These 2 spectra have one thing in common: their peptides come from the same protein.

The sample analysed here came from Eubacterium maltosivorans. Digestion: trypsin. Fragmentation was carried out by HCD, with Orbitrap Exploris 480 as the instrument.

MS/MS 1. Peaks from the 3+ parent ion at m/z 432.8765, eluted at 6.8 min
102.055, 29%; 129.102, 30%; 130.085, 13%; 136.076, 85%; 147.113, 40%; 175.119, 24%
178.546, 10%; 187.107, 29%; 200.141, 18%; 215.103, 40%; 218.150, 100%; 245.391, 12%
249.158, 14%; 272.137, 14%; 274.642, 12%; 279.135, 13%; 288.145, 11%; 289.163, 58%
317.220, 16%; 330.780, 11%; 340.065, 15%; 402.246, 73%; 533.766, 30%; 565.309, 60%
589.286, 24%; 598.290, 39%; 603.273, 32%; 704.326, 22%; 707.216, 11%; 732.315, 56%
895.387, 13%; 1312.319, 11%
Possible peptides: {"TERSEEYINR": "99%"}
Peak assignments: {"175.119": "y(1)", "289.163": "y(2)", "402.246": "y(3)", "565.309": "y(4)", "533.766": "y(8)^2", "598.290": "y(9)^2", "603.273": "b(5)", "732.315": "b(6)", "895.387": "b(7)", "272.137": "y(2)-17", "274.642": "y(4)-17^2", "589.286": "y(9)-18^2", "704.326": "a(6)", "102.055": "imm. E", "136.076": "imm. Y"}

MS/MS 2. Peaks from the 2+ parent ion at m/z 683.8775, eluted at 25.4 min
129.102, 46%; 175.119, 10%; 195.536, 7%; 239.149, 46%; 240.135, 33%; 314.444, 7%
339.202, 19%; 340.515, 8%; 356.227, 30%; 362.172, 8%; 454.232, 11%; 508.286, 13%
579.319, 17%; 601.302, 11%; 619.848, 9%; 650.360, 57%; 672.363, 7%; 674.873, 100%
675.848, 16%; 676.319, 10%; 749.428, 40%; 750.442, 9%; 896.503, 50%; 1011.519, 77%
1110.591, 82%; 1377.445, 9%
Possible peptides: {"QKVDFVAASFVR": "99%"}
Peak assignments: {"175.119": "y(1)", "508.286": "y(4)", "579.319": "y(5)", "650.360": "y(6)", "749.428": "y(7)", "896.503": "y(8)", "1011.519": "y(9)", "1110.591": "y(10)", "619.848": "y(11)^2", "356.227": "b(3)", "239.149": "b(2)-18", "240.135": "b(2)-17", "339.202": "b(3)-17", "454.232": "b(4)-17", "601.302": "b(5)-17", "674.873": "precursor-18^2", "362.172": "int. VDF"}

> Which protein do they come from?
Pyruvate kinase (pyk, A0A4P9C721).

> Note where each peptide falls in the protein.
QKVDFVAASFVR (182-193), TERSEEYINR (333-342).

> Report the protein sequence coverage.
That is 22 of 580 residues, so 4%.